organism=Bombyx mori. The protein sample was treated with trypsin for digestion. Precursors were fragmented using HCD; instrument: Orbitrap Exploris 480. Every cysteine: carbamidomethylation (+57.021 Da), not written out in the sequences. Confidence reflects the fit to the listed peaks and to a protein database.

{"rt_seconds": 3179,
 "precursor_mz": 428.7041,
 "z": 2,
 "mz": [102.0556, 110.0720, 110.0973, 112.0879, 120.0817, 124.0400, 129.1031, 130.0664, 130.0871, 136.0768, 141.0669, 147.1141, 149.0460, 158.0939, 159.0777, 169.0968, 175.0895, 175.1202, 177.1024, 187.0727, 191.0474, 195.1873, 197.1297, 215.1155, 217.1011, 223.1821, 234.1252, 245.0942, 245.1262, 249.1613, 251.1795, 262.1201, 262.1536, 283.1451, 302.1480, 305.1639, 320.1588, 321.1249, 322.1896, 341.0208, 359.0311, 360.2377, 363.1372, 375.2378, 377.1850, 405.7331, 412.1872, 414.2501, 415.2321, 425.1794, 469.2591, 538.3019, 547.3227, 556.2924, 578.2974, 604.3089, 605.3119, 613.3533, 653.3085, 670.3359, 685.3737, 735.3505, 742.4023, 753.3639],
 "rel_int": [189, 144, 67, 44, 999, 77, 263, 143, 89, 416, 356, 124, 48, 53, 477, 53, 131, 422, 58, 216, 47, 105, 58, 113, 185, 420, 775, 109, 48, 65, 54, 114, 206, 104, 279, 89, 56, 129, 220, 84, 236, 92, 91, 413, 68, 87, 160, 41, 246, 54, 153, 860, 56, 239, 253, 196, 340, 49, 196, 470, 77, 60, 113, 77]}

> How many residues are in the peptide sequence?
Its length is 7 residues.

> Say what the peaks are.
y1 = 175.1202 | y2 = 322.1896 | y3 = 469.2591 | y4 = 556.2924 | y5 = 670.3359 | b2 = 187.0727 | y1-NH3 = 158.0939 | y2-NH3 = 305.1639 | y5-NH3 = 653.3085 | a2 = 159.0777 | Imm-E = 102.0556 | Imm-R-NH3 = 112.0879 | Imm-F = 120.0817

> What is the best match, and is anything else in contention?
GENSFFR [almost certain, 99%]

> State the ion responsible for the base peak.
You are looking at Imm-F at m/z 120.0817, which corresponds to the immonium ion of phenylalanine.